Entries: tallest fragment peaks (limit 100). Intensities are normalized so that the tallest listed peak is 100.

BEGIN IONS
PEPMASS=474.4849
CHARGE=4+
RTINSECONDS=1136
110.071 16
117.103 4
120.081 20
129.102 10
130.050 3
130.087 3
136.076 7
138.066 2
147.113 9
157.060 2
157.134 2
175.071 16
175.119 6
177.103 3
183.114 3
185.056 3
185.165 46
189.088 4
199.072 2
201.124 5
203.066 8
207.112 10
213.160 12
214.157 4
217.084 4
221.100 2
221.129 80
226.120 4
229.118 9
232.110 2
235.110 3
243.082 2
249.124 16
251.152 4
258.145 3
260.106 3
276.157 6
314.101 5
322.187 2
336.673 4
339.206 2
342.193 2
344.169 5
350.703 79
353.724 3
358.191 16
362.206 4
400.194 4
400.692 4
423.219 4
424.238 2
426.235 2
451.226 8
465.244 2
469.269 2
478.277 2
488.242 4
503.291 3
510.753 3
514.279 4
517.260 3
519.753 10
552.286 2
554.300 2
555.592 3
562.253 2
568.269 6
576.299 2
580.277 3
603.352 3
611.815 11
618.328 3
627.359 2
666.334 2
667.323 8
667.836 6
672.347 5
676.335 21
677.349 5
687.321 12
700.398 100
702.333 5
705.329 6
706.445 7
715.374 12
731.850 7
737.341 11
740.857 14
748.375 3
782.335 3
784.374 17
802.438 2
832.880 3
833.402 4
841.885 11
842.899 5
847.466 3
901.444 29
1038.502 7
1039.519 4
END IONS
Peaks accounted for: 185.165: a2, 901.444: y7, 676.335: y11^2, 784.374: y13^2, 110.071: immonium H, 740.857: y12^2, 213.160: b2, 841.885: y14^2, 611.815: y10^2, 129.102: y1-H2O, 519.753: y8^2, 147.113: y1, 451.226: y7^2, 667.323: y11-H2O^2, 731.850: y12-H2O^2, 1038.502: y8, 136.076: immonium Y, 568.269: y4, 705.329: y5, 276.157: y2, 130.087: y1-NH3, 258.145: y2-H2O, 832.880: y14-H2O^2, 510.753: y8-H2O^2, 322.187: internal ALH, 576.299: y9^2
Top candidate: VLDSEEALHPVHYEEK
Reliability: 99%
Modified residues: none
Elemental formula: C84H127N21O29
Monoisotopic mass: 1893.9109 Da
Precursor mass error: -0.2 ppm
Intensity explained: 32%
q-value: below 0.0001
Neutral mass: 1893.910 Da
Stretches of unproven order: V1-L2, P10-V11, Y13-E14

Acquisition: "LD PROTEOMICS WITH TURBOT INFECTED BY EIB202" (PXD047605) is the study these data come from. The biological material was derived from Scophthalmus maximus. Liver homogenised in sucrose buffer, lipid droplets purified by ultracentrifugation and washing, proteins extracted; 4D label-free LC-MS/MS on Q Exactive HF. Experimental condition: material: liver lipid droplets; time: 48 hours post-injection; treatment: PBS injection (control). For digestion, trypsin was used. Instrument: Q Exactive HF; fragmentation: HCD.